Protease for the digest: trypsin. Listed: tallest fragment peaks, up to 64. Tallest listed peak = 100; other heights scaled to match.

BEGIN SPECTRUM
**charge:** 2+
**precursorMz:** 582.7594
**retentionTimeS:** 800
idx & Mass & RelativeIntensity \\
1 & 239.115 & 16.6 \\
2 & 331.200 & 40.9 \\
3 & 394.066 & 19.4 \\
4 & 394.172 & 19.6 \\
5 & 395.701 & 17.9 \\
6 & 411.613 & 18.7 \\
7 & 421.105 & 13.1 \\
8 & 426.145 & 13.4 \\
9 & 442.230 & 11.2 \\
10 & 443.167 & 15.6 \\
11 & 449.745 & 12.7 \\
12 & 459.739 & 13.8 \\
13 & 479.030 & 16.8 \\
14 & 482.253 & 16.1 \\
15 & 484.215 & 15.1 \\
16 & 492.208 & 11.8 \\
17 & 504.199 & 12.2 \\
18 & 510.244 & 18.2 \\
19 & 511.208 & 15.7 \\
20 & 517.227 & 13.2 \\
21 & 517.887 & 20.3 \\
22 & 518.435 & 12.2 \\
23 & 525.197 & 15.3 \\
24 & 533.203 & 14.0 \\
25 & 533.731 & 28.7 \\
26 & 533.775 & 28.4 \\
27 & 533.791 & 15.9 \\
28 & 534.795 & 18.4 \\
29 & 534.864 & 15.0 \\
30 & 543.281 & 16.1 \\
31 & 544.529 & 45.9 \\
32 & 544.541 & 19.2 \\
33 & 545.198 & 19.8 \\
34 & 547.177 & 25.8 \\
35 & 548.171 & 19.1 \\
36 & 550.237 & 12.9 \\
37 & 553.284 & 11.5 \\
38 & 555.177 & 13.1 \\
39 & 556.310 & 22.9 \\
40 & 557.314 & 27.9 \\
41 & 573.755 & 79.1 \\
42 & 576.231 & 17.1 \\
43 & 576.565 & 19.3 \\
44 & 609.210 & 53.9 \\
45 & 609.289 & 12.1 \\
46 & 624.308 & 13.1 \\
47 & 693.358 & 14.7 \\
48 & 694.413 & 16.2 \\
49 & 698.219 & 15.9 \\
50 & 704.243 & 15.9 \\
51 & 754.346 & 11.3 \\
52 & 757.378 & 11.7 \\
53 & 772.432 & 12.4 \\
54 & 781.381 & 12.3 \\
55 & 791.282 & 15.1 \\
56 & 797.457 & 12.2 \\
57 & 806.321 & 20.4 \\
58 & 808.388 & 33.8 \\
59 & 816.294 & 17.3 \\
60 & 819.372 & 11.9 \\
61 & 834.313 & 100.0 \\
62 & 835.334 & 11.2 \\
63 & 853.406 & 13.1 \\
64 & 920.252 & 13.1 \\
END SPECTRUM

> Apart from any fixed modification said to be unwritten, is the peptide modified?
Yes, this peptide has phosphorylation on Y1.

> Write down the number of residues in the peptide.
Its length is 9 residues.

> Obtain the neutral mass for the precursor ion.
The m/z less the proton mass (1.00728), all multiplied by 2, is 1163.504 Da.

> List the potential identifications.
Y(+79.97)LDHPQPSK
Reliability: very high

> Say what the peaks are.
- y3, 331.200
- y7-H2O(2+), 395.701
- y4-NH3, 442.230
- precursor-H3PO4(2+), 533.775
- y5, 556.310
- precursor-H2O(2+), 573.755
- b4, 609.210
- y6, 693.358
- a6, 806.321
- y7, 808.388
- b6-H2O, 816.294
- b6, 834.313

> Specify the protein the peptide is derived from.
DNA polymerase lambda (POLL, Q9UGP5), residues 138 to 146.

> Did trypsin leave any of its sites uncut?
It has none.